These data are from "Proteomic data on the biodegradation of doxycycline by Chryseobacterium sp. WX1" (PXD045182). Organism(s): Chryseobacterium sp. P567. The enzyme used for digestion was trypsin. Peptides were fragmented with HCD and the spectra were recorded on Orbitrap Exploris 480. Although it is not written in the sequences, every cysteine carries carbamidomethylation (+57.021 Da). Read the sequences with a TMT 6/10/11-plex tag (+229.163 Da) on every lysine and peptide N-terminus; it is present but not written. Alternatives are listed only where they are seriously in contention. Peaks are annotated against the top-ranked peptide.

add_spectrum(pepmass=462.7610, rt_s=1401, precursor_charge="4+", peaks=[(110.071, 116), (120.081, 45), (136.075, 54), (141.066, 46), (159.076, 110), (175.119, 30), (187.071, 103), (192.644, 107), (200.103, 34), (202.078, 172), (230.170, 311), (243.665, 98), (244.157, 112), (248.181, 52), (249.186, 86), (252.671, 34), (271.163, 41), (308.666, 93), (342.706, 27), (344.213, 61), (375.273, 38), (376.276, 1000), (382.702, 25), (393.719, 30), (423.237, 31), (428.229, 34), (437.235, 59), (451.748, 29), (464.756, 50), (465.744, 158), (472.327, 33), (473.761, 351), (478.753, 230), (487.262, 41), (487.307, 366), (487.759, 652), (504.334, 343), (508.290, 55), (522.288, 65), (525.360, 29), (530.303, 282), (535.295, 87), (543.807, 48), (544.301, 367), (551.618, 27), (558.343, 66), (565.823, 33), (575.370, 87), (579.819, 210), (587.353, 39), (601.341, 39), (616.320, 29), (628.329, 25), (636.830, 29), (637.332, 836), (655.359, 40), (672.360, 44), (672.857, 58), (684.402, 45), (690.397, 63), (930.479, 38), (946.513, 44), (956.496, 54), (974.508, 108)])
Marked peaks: 376.28 y1, 637.33 b10²⁺, 487.76 b7²⁺, 544.30 b8²⁺, 487.31 y2-NH3, 504.33 y2, 230.17 intact tag, 478.75 b7-H2O²⁺, 579.82 b9²⁺, 244.16 y2-NH3²⁺, 159.08 internal AD-CO, 974.51 b7, 187.07 internal AD, 308.67 b3²⁺, 575.37 y3, 535.30 b8-H2O²⁺, 558.34 y3-NH3, 690.40 y4, 437.24 b6²⁺, 672.86 b11²⁺, 956.50 b7-H2O, 946.51 a7, 200.10 internal AQ, 428.23 b6-H2O²⁺, 252.67 y2²⁺, 393.72 b5²⁺, 616.32 b3, 628.33 b10-H2O²⁺
Proposed peptide: DRDLGSTIADAQK
How sure: near certain, 99%
Alternative assignments: n/a
Mods: only the fixed ones
Molecular formula: C72[13C]8H136N20[15N]2O27
Calculated monoisotopic mass: 1847.0154 Da
Mass error: -0.3 ppm
Precursor neutral mass: 1847.015 Da